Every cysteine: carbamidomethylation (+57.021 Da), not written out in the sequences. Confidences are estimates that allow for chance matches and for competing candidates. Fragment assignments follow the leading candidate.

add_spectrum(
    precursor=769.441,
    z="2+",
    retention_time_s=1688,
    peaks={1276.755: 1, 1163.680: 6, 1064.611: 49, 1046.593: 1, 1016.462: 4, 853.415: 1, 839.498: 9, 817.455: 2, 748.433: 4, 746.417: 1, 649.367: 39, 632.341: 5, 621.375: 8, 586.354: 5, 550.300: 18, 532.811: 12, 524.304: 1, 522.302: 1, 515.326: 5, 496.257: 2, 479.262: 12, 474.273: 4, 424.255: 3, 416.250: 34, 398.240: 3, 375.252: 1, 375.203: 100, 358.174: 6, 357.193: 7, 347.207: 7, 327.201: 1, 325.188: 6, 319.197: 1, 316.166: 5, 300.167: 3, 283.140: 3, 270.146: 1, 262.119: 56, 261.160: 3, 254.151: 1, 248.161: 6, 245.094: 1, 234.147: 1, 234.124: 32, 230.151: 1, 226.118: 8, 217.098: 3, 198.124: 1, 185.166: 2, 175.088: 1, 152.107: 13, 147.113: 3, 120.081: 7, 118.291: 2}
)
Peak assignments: 147.113 = y1 +K | 248.161 = y2 +T | 319.197 = y3 +A | 416.250 = y4 +P | 515.326 = y5 +V | 586.354 = y6 +A | 839.498 = y8 +GK[+68.0262] | 1064.611 = y10 +PQ | 532.811 = y10²⁺ | 1163.680 = y11 +V | 1276.755 = y12 +L | 262.119 = b2 +NF | 375.203 = b3 +L | 474.273 = b4 +V | 230.151 = y2-H2O | 398.240 = y4-H2O | 1046.593 = y10-H2O | 245.094 = b2-NH3 | 357.193 = b3-H2O | 358.174 = b3-NH3 | 234.124 = a2 | 347.207 = a3 | 198.124 = int(PQ-CO) | 226.118 = int(PQ) | 254.151 = int(GK[+68.0262]) | 261.160 = int(FL) | 270.146 = int(PAT) | 283.140 = int(PQG) | 325.188 = int(VPQ) | 424.255 = int(GK[+68.0262]AV) | 479.262 = int(PQGK[+68.0262]) | 550.300 = int(PQGK[+68.0262]A) | 649.367 = int(PQGK[+68.0262]AV) | 120.081 = immonium F
Putative IDs: {"NFLVPQGK[+68.0262]AVPATK": "99%"}
Modified residues: crotonylation on K8
Formula: C72H116N18O19
Calculated mass: 1536.8664 Da
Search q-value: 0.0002
Measured neutral mass: 1536.867 Da

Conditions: Derived from Escherichia coli. The sample: material: whole-cell protein; genotype: wild type; extract: crotonyl-lysine peptide enrichment. The protease used was trypsin. The instrument was Q Exactive, and the fragmentation method was HCD.